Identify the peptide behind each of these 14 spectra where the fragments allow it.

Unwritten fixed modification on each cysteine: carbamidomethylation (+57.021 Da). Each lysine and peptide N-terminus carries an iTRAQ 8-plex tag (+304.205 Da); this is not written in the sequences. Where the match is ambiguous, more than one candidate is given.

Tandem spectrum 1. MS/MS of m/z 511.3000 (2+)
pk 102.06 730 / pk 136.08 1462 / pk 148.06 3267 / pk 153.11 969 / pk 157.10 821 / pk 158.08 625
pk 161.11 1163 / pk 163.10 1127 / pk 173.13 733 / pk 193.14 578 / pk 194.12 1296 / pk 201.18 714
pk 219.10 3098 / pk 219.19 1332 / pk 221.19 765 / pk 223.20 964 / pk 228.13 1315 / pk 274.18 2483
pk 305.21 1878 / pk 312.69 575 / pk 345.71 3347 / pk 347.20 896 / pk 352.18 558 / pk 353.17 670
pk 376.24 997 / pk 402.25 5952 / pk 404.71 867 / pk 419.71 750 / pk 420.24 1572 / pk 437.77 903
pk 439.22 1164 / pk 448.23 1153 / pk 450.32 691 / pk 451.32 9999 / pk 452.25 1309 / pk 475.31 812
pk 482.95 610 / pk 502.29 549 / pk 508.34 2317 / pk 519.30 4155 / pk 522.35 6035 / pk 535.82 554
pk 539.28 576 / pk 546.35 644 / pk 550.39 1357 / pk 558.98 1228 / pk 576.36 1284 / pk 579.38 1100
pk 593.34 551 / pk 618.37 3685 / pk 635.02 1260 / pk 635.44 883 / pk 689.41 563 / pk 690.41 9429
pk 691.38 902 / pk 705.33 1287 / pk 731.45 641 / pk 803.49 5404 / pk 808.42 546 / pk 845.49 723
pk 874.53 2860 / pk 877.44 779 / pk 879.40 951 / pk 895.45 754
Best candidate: ASLNIAE (low); ASINLAE (very low)
The sequence fits with Ile and with Leu.
Neutral mass: 1020.585 Da
Ions assigned for the first candidate: imm. E at 102.06 | y_1 at 148.06 | y_2 at 219.10 | cleaved tag at 305.21 | b_1 at 376.24 | parent-H2O++ at 502.29 | b_3 at 576.36 | b_4 at 690.41 | b_5 at 803.49 | b_6 at 874.53

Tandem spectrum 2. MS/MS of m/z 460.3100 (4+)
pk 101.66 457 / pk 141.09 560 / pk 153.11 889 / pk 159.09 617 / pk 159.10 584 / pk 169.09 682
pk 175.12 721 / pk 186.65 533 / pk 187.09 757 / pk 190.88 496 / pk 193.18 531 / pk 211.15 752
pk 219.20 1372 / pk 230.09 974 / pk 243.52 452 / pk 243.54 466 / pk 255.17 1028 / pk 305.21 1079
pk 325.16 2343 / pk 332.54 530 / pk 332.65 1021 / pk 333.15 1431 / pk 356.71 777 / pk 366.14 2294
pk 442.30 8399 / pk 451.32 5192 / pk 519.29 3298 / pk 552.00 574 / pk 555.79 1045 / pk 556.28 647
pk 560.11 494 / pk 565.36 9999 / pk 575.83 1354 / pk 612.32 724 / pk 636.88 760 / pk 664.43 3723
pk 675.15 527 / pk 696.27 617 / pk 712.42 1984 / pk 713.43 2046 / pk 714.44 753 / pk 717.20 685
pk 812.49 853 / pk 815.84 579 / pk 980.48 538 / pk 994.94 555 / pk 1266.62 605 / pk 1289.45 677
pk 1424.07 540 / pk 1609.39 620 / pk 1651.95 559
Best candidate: unassigned
Neutral mass: 1837.211 Da

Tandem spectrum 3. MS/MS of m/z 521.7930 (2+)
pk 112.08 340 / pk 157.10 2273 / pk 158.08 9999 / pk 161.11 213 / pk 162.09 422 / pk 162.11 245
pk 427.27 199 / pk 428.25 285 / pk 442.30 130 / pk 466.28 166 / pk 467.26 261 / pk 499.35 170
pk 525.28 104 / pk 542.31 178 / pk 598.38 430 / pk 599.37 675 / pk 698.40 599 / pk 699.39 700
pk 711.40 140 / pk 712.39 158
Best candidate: unidentified
Neutral mass: 1041.571 Da

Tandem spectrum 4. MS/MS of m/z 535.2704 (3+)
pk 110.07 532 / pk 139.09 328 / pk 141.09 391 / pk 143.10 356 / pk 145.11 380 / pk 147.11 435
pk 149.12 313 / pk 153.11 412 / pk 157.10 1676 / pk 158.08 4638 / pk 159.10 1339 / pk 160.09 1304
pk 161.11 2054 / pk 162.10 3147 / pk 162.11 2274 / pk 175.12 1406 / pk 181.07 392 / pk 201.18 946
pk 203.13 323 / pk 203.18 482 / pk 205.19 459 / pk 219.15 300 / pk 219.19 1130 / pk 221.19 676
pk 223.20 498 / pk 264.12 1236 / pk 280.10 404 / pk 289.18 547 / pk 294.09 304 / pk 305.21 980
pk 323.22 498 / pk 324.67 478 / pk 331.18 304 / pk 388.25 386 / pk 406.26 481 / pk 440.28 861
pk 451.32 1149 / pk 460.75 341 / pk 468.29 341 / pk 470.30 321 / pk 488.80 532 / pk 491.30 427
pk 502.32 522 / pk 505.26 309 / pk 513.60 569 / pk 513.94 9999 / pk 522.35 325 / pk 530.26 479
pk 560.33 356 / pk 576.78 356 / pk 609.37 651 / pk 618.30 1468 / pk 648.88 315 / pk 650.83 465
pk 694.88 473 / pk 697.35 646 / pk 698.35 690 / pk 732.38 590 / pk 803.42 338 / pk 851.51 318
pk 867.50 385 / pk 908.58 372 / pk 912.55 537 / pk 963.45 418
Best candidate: M[Oxidation]ATCAGDRFVR (medium)
Neutral mass: 1602.789 Da
Ions assigned: y_1 at 175.12 | y_4++ at 289.18 | parent-CH4SO+++ at 513.94 | y_4-NH3 at 560.33 | y_10++ at 576.78 | y_6-NH3 at 732.38 | y_7-NH3 at 803.42 | y_8-NH3 at 963.45

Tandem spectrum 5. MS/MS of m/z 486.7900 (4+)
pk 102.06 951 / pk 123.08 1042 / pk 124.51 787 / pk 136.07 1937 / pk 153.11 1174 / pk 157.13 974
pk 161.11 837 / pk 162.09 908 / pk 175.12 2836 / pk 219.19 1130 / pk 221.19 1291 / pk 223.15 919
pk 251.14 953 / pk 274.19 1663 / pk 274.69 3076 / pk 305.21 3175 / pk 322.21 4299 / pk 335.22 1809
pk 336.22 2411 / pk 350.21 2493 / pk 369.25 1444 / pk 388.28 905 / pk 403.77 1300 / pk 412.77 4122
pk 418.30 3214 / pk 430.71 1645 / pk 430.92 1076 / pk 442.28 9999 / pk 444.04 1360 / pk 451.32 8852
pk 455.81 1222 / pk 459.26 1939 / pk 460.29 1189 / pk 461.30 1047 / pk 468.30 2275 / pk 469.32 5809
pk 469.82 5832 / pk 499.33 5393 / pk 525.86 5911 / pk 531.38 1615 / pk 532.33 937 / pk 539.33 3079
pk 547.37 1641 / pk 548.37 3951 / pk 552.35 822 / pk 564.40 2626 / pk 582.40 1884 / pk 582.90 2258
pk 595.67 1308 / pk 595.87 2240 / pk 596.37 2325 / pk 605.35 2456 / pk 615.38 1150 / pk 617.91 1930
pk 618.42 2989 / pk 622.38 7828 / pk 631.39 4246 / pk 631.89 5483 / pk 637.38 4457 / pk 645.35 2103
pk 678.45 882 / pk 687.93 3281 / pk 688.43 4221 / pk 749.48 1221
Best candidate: LLFAYAEANVPK (medium)
Neutral mass: 1943.131 Da
Ions assigned: imm. E at 102.06 | imm. Y at 136.07 | y_2++ at 274.69 | b_1 at 418.30 | y_1 at 451.32 | b_2 at 531.38 | y_2 at 548.37 | b_3 at 678.45 | b_4 at 749.48

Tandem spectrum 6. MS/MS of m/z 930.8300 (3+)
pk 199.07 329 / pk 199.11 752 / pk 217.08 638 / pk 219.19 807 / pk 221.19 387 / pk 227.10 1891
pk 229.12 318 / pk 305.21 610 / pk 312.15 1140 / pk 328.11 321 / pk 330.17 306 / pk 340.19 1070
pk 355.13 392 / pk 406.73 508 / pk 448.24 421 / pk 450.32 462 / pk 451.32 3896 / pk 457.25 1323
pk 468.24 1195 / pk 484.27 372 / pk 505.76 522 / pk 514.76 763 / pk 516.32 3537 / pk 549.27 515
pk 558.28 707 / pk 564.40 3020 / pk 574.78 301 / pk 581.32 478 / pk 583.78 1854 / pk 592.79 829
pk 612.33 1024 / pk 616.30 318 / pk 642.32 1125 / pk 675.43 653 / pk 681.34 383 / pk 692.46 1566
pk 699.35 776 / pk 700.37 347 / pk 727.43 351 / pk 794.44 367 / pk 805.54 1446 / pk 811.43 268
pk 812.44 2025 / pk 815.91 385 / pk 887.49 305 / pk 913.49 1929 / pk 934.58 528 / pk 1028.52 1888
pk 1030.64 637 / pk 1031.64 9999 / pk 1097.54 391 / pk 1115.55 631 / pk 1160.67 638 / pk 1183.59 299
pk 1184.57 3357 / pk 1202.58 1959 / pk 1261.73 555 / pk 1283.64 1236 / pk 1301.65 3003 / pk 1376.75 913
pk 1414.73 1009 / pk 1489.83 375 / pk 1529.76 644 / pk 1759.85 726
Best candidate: unknown
Neutral mass: 2789.468 Da

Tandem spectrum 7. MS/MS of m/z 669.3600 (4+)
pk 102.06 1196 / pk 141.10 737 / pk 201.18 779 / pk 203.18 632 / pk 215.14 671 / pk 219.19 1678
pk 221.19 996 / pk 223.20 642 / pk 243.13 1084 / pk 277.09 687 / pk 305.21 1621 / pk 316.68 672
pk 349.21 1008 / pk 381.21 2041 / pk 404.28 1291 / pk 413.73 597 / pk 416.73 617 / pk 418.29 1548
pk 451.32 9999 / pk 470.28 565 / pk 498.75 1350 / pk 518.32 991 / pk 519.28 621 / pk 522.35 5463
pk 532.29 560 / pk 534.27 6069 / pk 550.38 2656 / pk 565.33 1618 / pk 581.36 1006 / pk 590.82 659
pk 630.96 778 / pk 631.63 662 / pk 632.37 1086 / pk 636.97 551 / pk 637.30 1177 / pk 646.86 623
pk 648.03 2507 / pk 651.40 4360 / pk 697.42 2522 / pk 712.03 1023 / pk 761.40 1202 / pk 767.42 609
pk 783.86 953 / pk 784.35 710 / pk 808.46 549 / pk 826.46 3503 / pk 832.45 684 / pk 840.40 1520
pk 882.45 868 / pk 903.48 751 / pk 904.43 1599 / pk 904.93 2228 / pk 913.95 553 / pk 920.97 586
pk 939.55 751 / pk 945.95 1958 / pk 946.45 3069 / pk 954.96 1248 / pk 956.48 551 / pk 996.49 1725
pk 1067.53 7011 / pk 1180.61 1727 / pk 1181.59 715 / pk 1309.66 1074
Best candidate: GRNTTGHM[Oxidation]ALTQFIEVM[Oxidation]K (low)
Neutral mass: 2673.411 Da
Ions assigned: imm. E at 102.06 | cleaved tag at 305.21 | y_3++ at 349.21 | y_4++ at 413.73 | y_1 at 451.32 | y_5++ at 470.28 | b_3 at 632.37 | y_3 at 697.42 | y_4-H2O at 808.46 | y_4 at 826.46 | y_13++ at 920.97 | y_5 at 939.55

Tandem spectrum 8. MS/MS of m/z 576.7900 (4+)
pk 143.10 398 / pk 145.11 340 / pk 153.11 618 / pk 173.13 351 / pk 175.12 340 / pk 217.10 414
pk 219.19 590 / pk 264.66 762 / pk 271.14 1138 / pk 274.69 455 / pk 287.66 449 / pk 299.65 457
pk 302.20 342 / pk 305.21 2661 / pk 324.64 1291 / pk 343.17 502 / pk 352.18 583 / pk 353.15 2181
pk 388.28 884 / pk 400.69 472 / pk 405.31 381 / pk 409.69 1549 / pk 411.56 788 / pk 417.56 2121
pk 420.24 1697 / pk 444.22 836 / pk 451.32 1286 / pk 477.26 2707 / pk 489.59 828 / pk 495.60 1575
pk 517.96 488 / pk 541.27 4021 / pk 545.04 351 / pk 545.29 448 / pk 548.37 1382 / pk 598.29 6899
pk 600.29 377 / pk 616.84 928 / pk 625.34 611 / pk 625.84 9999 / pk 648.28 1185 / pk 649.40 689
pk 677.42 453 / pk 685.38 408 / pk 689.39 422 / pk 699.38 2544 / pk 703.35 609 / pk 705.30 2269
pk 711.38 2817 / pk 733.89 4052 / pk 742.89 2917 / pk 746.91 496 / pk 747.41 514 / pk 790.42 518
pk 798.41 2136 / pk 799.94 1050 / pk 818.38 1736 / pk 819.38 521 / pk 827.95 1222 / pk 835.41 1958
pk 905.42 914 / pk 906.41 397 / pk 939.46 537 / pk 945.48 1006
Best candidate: unidentified
Neutral mass: 2303.131 Da

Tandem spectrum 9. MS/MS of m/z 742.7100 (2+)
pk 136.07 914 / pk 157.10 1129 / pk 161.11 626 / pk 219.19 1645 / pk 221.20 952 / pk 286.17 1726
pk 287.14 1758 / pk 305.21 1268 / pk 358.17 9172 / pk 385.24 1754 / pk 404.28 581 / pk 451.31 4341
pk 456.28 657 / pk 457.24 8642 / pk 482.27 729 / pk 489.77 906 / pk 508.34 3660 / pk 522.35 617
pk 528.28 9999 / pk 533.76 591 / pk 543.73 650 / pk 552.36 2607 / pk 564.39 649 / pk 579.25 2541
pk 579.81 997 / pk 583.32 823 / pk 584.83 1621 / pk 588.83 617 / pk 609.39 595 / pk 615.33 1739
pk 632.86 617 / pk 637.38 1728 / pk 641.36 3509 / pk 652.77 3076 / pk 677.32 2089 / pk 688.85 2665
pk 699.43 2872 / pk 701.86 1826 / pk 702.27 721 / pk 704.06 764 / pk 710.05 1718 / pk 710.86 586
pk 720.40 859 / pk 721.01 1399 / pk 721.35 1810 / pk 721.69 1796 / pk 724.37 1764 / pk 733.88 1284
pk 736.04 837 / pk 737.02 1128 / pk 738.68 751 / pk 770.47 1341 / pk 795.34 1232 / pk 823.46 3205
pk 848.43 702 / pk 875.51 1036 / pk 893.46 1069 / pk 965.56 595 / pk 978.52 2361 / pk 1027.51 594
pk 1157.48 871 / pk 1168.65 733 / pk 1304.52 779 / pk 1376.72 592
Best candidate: no peptide assigned
Neutral mass: 1483.405 Da

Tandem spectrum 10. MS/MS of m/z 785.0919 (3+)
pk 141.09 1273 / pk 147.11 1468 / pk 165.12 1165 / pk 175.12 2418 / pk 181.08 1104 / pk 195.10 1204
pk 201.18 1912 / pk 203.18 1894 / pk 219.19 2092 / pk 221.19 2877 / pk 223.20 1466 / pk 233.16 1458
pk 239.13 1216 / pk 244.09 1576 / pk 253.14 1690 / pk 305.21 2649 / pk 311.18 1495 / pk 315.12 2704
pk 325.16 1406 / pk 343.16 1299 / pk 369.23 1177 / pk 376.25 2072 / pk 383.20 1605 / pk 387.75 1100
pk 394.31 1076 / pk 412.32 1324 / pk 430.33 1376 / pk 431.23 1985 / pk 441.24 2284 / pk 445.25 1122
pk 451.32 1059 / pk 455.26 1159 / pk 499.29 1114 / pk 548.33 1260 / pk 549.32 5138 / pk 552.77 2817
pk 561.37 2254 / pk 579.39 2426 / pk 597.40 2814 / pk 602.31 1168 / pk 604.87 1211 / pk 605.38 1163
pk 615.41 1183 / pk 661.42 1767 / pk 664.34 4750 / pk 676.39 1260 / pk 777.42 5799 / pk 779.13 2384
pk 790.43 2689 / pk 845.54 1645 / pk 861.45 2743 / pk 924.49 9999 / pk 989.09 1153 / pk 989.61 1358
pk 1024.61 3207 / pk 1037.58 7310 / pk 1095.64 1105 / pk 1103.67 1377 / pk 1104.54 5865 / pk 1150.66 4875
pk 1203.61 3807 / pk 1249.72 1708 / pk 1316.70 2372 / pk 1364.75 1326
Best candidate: not identified
Neutral mass: 2352.254 Da

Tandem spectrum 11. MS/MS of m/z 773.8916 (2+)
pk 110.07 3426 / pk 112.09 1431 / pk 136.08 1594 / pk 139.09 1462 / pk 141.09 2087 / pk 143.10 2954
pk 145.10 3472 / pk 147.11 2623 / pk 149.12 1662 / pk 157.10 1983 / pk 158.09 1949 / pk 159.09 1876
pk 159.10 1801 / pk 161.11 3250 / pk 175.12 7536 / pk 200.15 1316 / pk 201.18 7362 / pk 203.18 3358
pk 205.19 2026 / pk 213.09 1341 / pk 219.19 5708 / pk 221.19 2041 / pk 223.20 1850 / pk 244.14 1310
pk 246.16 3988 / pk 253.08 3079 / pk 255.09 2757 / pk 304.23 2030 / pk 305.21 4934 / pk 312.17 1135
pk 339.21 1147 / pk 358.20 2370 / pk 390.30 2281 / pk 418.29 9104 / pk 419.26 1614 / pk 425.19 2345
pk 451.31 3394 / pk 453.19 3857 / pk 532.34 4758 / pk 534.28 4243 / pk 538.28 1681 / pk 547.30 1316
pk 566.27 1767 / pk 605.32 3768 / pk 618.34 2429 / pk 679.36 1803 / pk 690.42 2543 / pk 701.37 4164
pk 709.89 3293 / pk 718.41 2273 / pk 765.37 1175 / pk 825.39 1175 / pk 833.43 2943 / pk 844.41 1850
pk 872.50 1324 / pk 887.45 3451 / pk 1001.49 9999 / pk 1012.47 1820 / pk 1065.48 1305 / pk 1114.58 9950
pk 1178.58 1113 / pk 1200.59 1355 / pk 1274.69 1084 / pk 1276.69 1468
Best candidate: INWM[Oxidation]AFAM[Oxidation]AR (low)
Neutral mass: 1545.769 Da
Ions assigned: imm. R-NH3 at 112.09 | y_1-NH3 at 158.09 | imm. W at 159.09 | y_1 at 175.12 | y_2 at 246.16 | cleaved tag at 305.21 | a_1 at 390.30 | b_1 at 418.29 | b_2 at 532.34 | y_5-CH4SO at 547.30 | y_6-CH4SO at 618.34 | a_3 at 690.42 | b_3 at 718.41 | parent-NH3++ at 765.37

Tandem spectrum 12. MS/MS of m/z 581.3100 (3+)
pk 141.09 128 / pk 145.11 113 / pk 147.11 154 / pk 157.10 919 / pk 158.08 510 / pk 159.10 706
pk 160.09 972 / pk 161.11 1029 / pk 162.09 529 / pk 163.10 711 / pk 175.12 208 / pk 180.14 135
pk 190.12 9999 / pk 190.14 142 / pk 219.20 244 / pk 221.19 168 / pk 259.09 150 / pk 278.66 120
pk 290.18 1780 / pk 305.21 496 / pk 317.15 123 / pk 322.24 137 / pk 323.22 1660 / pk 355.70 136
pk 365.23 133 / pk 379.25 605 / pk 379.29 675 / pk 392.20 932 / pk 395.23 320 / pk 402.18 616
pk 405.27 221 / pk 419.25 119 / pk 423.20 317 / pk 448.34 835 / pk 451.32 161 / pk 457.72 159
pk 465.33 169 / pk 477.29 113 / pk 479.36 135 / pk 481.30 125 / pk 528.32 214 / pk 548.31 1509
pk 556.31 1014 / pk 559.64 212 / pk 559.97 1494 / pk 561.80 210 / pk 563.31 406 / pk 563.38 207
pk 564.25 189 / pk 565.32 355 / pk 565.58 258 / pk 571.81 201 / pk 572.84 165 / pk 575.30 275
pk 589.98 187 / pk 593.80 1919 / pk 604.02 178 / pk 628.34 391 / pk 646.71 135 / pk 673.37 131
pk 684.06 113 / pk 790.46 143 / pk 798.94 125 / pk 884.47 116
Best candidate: not identified
Neutral mass: 1740.908 Da

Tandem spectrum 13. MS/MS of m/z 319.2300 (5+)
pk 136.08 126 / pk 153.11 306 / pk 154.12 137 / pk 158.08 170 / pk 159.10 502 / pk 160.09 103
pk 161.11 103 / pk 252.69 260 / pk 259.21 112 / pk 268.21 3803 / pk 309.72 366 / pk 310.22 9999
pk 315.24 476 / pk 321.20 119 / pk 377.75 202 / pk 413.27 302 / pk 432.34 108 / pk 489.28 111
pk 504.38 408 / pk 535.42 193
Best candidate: no peptide assigned
Neutral mass: 1591.114 Da

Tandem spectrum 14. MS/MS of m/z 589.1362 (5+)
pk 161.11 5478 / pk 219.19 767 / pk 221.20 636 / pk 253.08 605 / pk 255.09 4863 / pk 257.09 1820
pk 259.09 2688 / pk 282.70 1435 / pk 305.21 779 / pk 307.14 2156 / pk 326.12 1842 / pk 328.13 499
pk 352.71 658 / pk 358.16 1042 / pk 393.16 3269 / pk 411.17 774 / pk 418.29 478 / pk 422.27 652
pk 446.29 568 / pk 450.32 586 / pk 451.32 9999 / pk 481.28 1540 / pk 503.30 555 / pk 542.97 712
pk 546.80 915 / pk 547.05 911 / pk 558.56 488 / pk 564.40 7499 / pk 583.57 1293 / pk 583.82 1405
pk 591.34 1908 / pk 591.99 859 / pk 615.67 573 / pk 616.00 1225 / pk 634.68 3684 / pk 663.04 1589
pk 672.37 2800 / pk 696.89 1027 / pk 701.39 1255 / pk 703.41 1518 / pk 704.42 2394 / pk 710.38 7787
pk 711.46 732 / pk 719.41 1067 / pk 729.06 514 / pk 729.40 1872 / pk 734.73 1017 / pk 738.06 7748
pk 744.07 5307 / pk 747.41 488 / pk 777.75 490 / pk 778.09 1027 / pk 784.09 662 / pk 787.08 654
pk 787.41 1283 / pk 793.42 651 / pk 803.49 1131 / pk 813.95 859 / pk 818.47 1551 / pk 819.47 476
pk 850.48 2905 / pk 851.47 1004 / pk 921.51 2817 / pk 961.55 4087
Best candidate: not identified
Neutral mass: 2940.645 Da

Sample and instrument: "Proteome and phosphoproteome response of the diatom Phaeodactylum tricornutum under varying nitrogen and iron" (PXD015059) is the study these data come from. The origin of the sample is Phaeodactylum tricornutum. Cleaved with trypsin. Run on LTQ Orbitrap Velos.